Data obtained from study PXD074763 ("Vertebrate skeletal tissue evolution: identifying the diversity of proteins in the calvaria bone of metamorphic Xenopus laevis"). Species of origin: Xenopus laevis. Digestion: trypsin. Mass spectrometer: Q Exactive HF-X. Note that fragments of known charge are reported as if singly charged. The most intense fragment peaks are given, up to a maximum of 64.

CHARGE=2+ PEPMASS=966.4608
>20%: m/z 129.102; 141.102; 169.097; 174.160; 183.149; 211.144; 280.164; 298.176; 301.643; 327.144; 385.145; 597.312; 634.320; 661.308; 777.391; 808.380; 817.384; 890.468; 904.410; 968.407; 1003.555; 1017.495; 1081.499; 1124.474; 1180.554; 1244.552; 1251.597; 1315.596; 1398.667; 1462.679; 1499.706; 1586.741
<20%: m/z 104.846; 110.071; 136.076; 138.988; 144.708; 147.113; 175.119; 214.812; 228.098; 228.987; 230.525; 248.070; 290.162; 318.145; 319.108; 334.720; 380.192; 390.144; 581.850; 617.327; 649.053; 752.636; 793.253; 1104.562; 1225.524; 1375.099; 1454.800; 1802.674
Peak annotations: y1 175.119; y5 661.308; y6 808.380; y7 968.407; y8 1081.499; y9 1244.552; y10 1315.596; y11 1462.679; b2 169.097; b6 617.327; y5-CH4SO 597.312; y7-CH4SO 904.410; y8-CH4SO 1017.495; y9-CH4SO 1180.554; y10-CH4SO 1251.597; y11-CH4SO 1398.667; y12-CH4SO 1499.706; y13-CH4SO 1586.741; a2 141.102; internal PIS-H2O 280.164; internal PIS 298.176; internal NM[Oxidation]Q 390.144; immonium Y 136.076
Interpretation: APISTFAYLC[Carbamidomethyl]FPNM[Oxidation]QR
Probability: 0.85
Lower-ranked matches: APLSTFAYLC[Carbamidomethyl]FPNM[Oxidation]QR, 0.15
The sequence fits with Ile and with Leu.
Formula: C87H130N22O24S2
Intensity explained: 53%
Cleavages seen: 9 of 15
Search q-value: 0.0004
Order not shown by the fragments: A1-P2, I3-T5, P12-Q15